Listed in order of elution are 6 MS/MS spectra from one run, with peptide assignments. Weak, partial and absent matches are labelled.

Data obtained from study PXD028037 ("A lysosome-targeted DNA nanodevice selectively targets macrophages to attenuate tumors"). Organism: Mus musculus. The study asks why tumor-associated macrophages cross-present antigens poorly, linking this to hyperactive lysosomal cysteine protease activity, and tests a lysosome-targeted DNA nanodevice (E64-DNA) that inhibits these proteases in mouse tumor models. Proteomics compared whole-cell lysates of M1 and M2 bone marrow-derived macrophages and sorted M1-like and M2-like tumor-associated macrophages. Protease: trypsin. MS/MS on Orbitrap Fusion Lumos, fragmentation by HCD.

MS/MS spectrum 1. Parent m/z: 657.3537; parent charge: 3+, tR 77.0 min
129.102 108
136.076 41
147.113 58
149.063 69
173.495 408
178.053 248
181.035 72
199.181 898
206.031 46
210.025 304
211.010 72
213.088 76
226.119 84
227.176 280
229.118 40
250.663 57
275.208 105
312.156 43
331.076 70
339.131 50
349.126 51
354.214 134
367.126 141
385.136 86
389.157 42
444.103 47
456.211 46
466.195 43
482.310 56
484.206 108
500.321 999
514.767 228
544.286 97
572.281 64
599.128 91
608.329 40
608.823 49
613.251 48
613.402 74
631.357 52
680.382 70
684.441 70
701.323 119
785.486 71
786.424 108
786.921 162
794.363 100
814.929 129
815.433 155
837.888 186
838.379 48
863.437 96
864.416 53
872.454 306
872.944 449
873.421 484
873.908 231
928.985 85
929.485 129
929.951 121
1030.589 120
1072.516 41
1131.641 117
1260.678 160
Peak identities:
ion	m/z
y1 +K	147.113
y2 +K	275.208
y4 +PQ	500.321
y4++	250.663
y5 +I	613.402
y6 +A	684.441
y7 +T	785.486
y10 +GTS	1030.589
y11 +T	1131.641
y12 +E	1260.678
y13++ +V	680.382
y15++ +PD	786.424
y16++ +G	814.929
y17++ +N[Deamidated]	872.454
y18++ +L	928.985
b2 +LL	227.176
y1-H2O	129.102
y4-H2O	482.310
y17-H2O++	863.437
a2	199.181
internal PD	213.088
internal PQ	226.119
internal LN[Deamidated]	229.118
internal PDV	312.156
internal PQK	354.214
internal N[Deamidated]GPD	385.136
y15++ isotope	786.921
y16++ isotope	815.433
y18++ isotope	929.485
Candidates:
  LLN[Deamidated]GPDVETGTSTAIPQKK, 98%

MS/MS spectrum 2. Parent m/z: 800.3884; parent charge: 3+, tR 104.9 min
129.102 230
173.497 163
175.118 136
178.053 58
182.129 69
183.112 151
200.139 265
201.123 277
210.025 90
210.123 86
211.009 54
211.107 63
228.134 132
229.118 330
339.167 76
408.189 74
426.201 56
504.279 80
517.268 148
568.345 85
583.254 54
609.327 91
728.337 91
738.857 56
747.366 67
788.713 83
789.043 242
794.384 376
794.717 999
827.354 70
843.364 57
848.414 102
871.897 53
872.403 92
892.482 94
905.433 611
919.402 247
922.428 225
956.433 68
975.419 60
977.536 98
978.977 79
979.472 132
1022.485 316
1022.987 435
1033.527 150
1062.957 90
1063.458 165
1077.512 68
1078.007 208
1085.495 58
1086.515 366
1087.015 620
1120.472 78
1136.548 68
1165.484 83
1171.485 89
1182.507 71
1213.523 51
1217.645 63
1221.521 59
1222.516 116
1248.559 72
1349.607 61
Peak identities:
ion	m/z
y1 +R	175.118
y4 +SLE	504.279
y6 +NE	747.366
y7 +T	848.414
y8 +G	905.433
y9 +K	1033.527
y9++	517.268
y11 +AL	1217.645
y11++	609.327
y15++	871.897
y16++ +T	922.428
y17++ +L	978.977
y18++ +S	1022.485
y19++ +Q	1086.515
b2 +QV	228.134
b10	1182.507
y19-H2O++	1077.512
y19-NH3++	1078.007
b2-H2O	210.123
b2-NH3	211.107
b3-NH3	339.167
b4-NH3	426.201
b10-NH3	1165.484
b12-NH3	1349.607
b13-H2O++	738.857
a2	200.139
precursor-H2O+++	794.384
precursor-NH3+++	794.717
internal SL-H2O	183.112
internal SL	201.123
internal EV	229.118
y15++ isotope	872.403
y17++ isotope	979.472
y18++ isotope	1022.987
y19++ isotope	1087.015
Candidates:
  QVQSLTC[Carbamidomethyl]EVDALKGTNESLER and a sodium ion in place of a proton (+21.982 Da), position not fixed by the fragments, 90%

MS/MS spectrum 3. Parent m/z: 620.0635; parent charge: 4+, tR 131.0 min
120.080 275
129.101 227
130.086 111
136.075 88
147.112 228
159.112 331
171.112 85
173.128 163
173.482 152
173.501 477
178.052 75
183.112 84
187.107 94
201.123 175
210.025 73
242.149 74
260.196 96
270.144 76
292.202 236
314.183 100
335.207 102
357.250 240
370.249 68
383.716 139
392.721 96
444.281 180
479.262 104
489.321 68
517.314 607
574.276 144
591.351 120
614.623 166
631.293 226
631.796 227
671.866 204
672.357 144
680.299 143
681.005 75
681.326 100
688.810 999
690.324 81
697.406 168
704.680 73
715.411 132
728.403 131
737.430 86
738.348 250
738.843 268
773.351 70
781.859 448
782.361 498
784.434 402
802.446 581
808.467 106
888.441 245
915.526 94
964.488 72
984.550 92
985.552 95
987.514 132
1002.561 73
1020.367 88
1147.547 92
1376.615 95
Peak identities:
ion	m/z
y1 +K	147.112
y2 +L	260.196
y3 +P	357.250
y4 +S	444.281
y5 +F	591.351
y6 +H	728.403
y7 +C[Carbamidomethyl]	888.441
y8 +V	987.514
y9 +C[Carbamidomethyl]	1147.547
y9++	574.276
y10++ +N	631.293
y11 +N[Deamidated]	1376.615
y11++	688.810
y12++ +V	738.348
y13++ +S	781.859
b4	370.249
b5 +F	517.314
b7 +PT	715.411
b8 +S	802.446
b9 +I	915.526
b10 +S	1002.561
y1-H2O	129.101
y1-NH3	130.086
y11-NH3++	680.299
y13-NH3++	773.351
b7-H2O	697.406
b8-H2O	784.434
b8-H2O++	392.721
b10-H2O	984.550
b10-NH3	985.552
a5	489.321
internal SV-CO	159.112
internal GI	171.112
internal SI-CO	173.128
internal SI-H2O	183.112
internal SV	187.107
internal SI	201.123
internal GIA	242.149
F immonium	120.080
y10++ isotope	631.796
y13++ isotope	782.361
Candidates:
  KGIAFPTSISVN[Deamidated]NC[Carbamidomethyl]VC[Carbamidomethyl]HFSPLK, 75%
  KGIAFPTSISVNN[Deamidated]C[Carbamidomethyl]VC[Carbamidomethyl]HFSPLK, 20%

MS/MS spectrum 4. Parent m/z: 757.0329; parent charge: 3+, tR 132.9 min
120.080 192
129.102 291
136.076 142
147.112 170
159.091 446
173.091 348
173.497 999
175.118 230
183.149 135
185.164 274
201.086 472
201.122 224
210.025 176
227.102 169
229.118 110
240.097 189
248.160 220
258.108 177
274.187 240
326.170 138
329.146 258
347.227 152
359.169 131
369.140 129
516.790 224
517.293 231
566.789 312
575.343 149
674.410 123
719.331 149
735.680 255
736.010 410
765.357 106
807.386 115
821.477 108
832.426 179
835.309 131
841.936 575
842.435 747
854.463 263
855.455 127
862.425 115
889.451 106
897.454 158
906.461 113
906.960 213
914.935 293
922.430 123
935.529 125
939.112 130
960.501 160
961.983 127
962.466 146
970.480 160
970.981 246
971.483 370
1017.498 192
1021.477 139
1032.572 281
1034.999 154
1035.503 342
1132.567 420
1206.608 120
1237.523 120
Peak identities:
ion	m/z
y1 +K	147.112
y2 +T	248.160
y3 +V	347.227
y5 +VE	575.343
y6 +V	674.410
y7 +F	821.477
y8 +N	935.529
y9 +P	1032.572
y9++	516.790
y15++	841.936
y16++ +E	906.461
y17++ +Q	970.480
y18++ +E	1034.999
b2 +AE	201.086
b7	835.309
b11	1237.523
y1-H2O	129.102
y16-H2O++	897.454
y17-NH3++	961.983
a2	173.091
internal PNF	359.169
F immonium	120.080
y9++ isotope	517.293
y15++ isotope	842.435
y16++ isotope	906.960
y17++ isotope	970.981
y17++ 2nd isotope	971.483
y18++ isotope	1035.503
Candidates:
  AEEQEPELTSTPNFVVEVTK with a sodium ion in place of a proton (+21.982 Da); the site is not settled, 90%

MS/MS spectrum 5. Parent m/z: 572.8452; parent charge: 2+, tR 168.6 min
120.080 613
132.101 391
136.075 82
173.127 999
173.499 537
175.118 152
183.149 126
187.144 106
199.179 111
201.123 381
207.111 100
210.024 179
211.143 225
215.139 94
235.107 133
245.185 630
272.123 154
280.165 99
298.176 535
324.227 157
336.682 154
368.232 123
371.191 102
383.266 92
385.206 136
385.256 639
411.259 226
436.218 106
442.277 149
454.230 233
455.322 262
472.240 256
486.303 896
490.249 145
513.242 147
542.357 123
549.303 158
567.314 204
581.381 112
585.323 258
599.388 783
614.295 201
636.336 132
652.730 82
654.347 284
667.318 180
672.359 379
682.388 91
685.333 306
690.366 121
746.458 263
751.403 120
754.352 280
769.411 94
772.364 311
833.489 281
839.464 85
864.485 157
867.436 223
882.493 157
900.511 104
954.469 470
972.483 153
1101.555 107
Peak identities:
ion	m/z
y1 +L	132.101
y2 +L	245.185
y4 +PL	455.322
y5 +S	542.357
b2 +TV	201.123
b5 +STT	490.249
b7 +IS	690.366
b4-H2O	371.191
b5-H2O	472.240
b6-H2O	585.323
b7-H2O	672.359
b8-H2O	769.411
b9-H2O	882.493
a2	173.127
internal ISP-H2O	280.165
internal ISP	298.176
internal PLL	324.227
internal ISPL	411.259
Candidates:
  TVSTTISPLLL, 99%

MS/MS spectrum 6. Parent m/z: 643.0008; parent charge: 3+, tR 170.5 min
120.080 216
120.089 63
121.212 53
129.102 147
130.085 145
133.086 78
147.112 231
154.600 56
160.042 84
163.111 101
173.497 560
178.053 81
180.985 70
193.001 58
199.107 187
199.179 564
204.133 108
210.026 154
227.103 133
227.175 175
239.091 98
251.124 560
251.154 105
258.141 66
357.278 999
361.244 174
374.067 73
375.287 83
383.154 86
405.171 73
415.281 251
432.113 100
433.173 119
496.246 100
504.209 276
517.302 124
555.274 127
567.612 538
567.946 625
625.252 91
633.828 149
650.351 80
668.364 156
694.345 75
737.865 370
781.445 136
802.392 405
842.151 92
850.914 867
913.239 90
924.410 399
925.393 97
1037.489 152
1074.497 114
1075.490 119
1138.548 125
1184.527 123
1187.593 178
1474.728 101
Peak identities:
ion	m/z
y1 +K	147.112
y4 +LQE	517.302
y8	1074.497
y9 +L	1187.593
y11++ +SI	694.345
y12 +S	1474.728
y12++	737.865
y13++ +E	802.392
y14++ +P	850.914
y14+++	567.612
b2 +IL	227.175
y1-H2O	129.102
y1-NH3	130.085
y2-H2O	258.141
a2	199.179
F immonium	120.080
y14+++ isotope	567.946
Candidates:
  ILPESSILFLC[Carbamidomethyl]DLQEK and a sodium ion in place of a proton (+21.982 Da), position not fixed by the fragments, 90%